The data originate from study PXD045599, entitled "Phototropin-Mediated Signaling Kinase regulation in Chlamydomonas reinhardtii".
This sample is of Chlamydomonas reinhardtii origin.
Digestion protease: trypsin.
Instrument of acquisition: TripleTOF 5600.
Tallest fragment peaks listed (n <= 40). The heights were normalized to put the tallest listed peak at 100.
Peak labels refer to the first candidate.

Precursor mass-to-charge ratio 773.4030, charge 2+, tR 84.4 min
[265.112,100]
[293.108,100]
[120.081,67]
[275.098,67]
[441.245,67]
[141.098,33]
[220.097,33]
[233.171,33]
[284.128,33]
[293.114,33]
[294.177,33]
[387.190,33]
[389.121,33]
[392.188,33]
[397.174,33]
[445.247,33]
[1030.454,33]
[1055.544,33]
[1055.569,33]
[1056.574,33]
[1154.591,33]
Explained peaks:
imm. F 120.081
b2-18 275.098
b2 293.114
y2 294.177
b3 392.188
y3 441.245
y9 1055.544
y10 1154.591
Candidate peptides:
1. EYVVTDGDIIFFK: 0.90
Formula: C74H108N14O22
Calculated monoisotopic mass: 1544.7763 Da
Precursor error: +9.8 ppm
Intensity explained: 39%
Bonds covered: 5 of 12
Species: Chlamydomonas reinhardtii
Neutral mass: 1544.791 Da
Residues the ladder does not order: E1-Y2, T5-I10, F12-K13